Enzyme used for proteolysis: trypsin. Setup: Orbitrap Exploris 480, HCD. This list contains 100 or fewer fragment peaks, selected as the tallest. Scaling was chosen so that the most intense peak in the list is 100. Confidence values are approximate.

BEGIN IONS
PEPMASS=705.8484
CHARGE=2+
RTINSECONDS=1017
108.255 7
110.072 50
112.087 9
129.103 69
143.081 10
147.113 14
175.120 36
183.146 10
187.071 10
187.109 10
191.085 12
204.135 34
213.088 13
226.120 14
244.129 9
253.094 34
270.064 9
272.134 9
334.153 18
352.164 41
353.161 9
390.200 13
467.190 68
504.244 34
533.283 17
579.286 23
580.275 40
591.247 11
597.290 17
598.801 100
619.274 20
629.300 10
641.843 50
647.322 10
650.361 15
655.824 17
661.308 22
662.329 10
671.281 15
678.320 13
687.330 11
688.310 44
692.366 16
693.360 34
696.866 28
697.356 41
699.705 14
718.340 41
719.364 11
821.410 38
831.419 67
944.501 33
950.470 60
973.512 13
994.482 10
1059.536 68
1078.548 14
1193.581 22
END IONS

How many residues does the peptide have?
The peptide is 13 residues long.

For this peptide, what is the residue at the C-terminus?
That is lysine (K).

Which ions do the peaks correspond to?
147.113 [y1], 204.135 [y2], 390.200 [y4], 504.244 [y5], 619.274 [y6], 718.340 [y7], 831.419 [y8], 944.501 [y9], 1059.536 [y10], 598.801 [y11^2], 352.164 [b3], 467.190 [b4], 580.275 [b5], 693.360 [b6], 129.103 [y1-H2O], 334.153 [b3-H2O], 187.109 [a2], 187.071 [GE internal], 253.094 [HD internal], 110.072 [immonium H]

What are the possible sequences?
DVHDIIVDNGEGK, probability 99%

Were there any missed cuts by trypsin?
Zero missed sites.